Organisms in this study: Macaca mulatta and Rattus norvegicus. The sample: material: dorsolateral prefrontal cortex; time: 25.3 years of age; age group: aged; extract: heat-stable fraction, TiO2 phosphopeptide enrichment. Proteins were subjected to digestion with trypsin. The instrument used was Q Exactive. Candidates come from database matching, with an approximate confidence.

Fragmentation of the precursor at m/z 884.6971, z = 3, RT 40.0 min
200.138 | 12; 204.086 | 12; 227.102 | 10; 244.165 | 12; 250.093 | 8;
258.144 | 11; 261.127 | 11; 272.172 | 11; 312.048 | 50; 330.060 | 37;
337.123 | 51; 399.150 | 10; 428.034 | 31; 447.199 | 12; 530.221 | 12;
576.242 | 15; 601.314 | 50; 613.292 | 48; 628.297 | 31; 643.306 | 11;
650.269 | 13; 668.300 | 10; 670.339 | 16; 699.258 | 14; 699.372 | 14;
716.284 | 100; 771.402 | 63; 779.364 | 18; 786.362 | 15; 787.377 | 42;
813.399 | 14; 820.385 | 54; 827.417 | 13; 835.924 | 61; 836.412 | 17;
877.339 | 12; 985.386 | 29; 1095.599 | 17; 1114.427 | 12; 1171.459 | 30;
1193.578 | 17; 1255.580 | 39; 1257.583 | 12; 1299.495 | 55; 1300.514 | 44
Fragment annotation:
399.150,internal-EPGD
530.221,b4
628.297,y12-H3PO4++
699.258,b6-NH3
699.372,y6-H2O
716.284,b6
985.386,b9
1114.427,b10
1171.459,b11
1255.580,y12-H3PO4
Candidates, best first:
- REDEGEPGDEGQPEGEGS[+79.9663]QEKQGK 90%
PTMs: phosphorylation on S18
Precursor error: +2.8 ppm
Organism: Macaca mulatta
Precursor neutral mass: 2651.069 Da
Stretches of unproven order: R1-E4, G5-E6, P7-D9, Q12-K24